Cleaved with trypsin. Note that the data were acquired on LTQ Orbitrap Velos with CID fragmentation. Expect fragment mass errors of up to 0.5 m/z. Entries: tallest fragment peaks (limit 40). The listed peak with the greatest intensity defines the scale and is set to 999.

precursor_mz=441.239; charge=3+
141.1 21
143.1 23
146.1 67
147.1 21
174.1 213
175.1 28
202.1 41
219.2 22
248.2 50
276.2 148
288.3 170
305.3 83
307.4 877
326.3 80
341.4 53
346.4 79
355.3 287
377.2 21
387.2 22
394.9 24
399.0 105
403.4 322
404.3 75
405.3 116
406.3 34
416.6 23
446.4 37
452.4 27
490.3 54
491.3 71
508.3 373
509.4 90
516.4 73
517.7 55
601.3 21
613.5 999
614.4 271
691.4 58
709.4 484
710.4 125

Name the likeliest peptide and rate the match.
[iTRAQ8plex]-EGW[Dioxidation]PLDIR
Probability: 90%

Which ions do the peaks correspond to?
mz,ion
613.5,y5
307.4,y5^2
709.4,b3
403.4,y3
355.3,b3^2
614.4,y5+i
288.3,y2
710.4,b3+i
404.3,y3+i
516.4,y4
491.3,b2
691.4,b3-H2O

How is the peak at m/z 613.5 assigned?
The signal at m/z 613.5 is annotated y5: the last 5 residues (PLDIR), charge 1+.

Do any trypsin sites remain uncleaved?
The peptide contains none.

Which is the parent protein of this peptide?
Aconitate hydratase, mitochondrial (Aco2, Q9ER34, Rattus norvegicus), residues 371 to 378.